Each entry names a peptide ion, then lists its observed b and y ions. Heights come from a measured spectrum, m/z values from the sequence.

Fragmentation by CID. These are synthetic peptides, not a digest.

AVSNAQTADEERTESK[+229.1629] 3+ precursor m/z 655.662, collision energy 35
258.14 | 0.030 (b3)
372.19 | 0.020 (b4)
376.28 | 0.070 (y1)
425.25 | 0.130 (y5^2+)
443.22 | 0.120 (b5)
463.31 | 0.370 (y2)
489.77 | 0.130 (y6^2+)
554.30 | 0.240 (y7^2+)
571.28 | 0.130 (b6)
592.35 | 0.120 (y3)
611.81 | 0.320 (y8^2+)
636.79 | 0.110 (b12^2+)
647.33 | 1.000 (y9^2+)
672.33 | 0.030 (b7)
687.32 | 0.070 (b13^2+)
693.40 | 0.060 (y4)
697.85 | 0.540 (y10^2+)
743.37 | 0.170 (b8)
751.84 | 0.360 (b14^2+)
761.88 | 0.630 (y11^2+)
795.36 | 0.040 (b15^2+)
797.40 | 0.250 (y12^2+)
849.50 | 0.020 (y5)
854.42 | 0.150 (y13^2+)
858.40 | 0.030 (b9)
897.94 | 0.830 (y14^2+)
987.44 | 0.030 (b10)
1116.48 | 0.010 (b11)

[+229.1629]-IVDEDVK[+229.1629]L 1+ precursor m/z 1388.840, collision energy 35
442.32 | 0.030 (b2)
489.36 | 0.110 (y2)
557.35 | 0.170 (b3)
588.43 | 0.400 (y3)
686.39 | 0.070 (b4)
703.46 | 0.110 (y4)
801.42 | 0.560 (b5)
832.50 | 0.400 (y5)
900.49 | 0.220 (b6)
947.52 | 0.120 (y6)
1046.59 | 0.210 (y7)
1257.75 | 1.000 (b7)

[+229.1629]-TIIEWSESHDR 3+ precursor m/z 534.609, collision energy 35
175.12 | 0.079 (y1)
214.11 | 0.034 (y3^2+)
257.62 | 0.079 (y4^2+)
290.15 | 0.090 (y2)
322.14 | 0.045 (y5^2+)
331.22 | 0.034 (b1)
365.66 | 0.225 (y6^2+)
427.20 | 0.259 (y3)
444.30 | 0.270 (b2)
458.70 | 0.416 (y7^2+)
514.24 | 0.708 (y4)
523.22 | 0.303 (y8^2+)
557.39 | 0.315 (b3)
579.76 | 0.281 (y9^2+)
636.30 | 0.022 (y10^2+)
643.28 | 0.427 (y5)
656.84 | 0.045 (b9^2+)
686.43 | 1.000 (b4)
714.35 | 0.259 (b10^2+)
730.31 | 0.517 (y6)
872.51 | 0.146 (b5)
916.39 | 0.090 (y7)
959.54 | 0.056 (b6)
1045.43 | 0.034 (y8)
1088.58 | 0.022 (b7)
1175.61 | 0.011 (b8)

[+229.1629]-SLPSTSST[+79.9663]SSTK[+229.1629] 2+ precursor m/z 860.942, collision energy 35
317.20 | 0.100 (b1)
376.28 | 0.090 (y1)
430.29 | 0.220 (b2)
477.32 | 0.040 (y2)
564.36 | 0.050 (y3)
614.37 | 0.030 (b4)
646.30 | 0.020 (y10^2+)
651.39 | 0.300 (y4)
702.84 | 0.030 (y11^2+)
715.42 | 0.040 (b5)
802.45 | 1.000 (b6)
832.40 | 0.060 (y5)
889.48 | 0.020 (b7)
919.43 | 0.020 (y6)
1006.47 | 0.010 (y7)
1107.51 | 0.020 (y8)
1157.53 | 0.020 (b9)
1194.55 | 0.050 (y9)
1244.56 | 0.010 (b10)
1291.60 | 0.110 (y10)
1345.61 | 0.020 (b11)
1404.68 | 0.020 (y11)

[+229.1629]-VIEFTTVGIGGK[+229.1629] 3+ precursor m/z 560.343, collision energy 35
302.21 | 0.036 (y4^2+)
329.24 | 0.036 (b1)
330.72 | 0.054 (y5^2+)
376.28 | 0.571 (y1)
380.25 | 0.018 (y6^2+)
430.77 | 0.036 (y7^2+)
433.30 | 0.893 (y2)
442.32 | 0.071 (b2)
481.30 | 0.054 (y8^2+)
490.32 | 1.000 (y3)
571.37 | 0.036 (b3)
603.40 | 0.196 (y4)
619.35 | 0.036 (y10^2+)
660.42 | 0.250 (y5)
675.90 | 0.054 (y11^2+)
718.43 | 0.054 (b4)
759.49 | 0.036 (y6)
819.48 | 0.036 (b5)
920.53 | 0.036 (b6)
1019.60 | 0.054 (b7)
1076.62 | 0.179 (b8)

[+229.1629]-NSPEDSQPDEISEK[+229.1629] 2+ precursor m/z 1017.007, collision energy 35
344.21 | 0.070 (b1)
376.28 | 0.120 (y1)
431.25 | 0.120 (b2)
505.32 | 0.050 (y2)
592.35 | 0.160 (y3)
657.34 | 0.090 (b4)
705.43 | 0.130 (y4)
772.37 | 1.000 (b5)
801.89 | 0.010 (y12^2+)
834.48 | 0.350 (y5)
859.40 | 0.080 (b6)
949.50 | 0.030 (y6)
987.46 | 0.290 (b7)
1046.56 | 0.490 (y7)
1084.51 | 0.010 (b8)
1174.62 | 0.030 (y8)
1199.54 | 0.260 (b9)
1261.65 | 0.860 (y9)
1328.58 | 0.090 (b10)
1376.67 | 0.070 (y10)
1441.66 | 0.070 (b11)
1505.72 | 0.010 (y11)
1528.70 | 0.010 (b12)
1602.77 | 0.140 (y12)
1657.74 | 0.060 (b13)
1689.80 | 0.040 (y13)

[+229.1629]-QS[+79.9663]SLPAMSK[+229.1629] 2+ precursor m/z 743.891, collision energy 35
358.23 | 0.130 (b1)
376.28 | 0.180 (y1)
463.31 | 0.130 (y2)
525.23 | 0.070 (b2)
594.35 | 0.100 (y3)
612.26 | 0.030 (b3)
665.39 | 0.080 (y4)
725.34 | 0.370 (b4)
762.44 | 1.000 (y5)
875.52 | 0.140 (y6)
893.43 | 0.040 (b6)
962.55 | 0.500 (y7)
1024.47 | 0.060 (b7)
1111.51 | 0.030 (b8)
1129.55 | 0.060 (y8)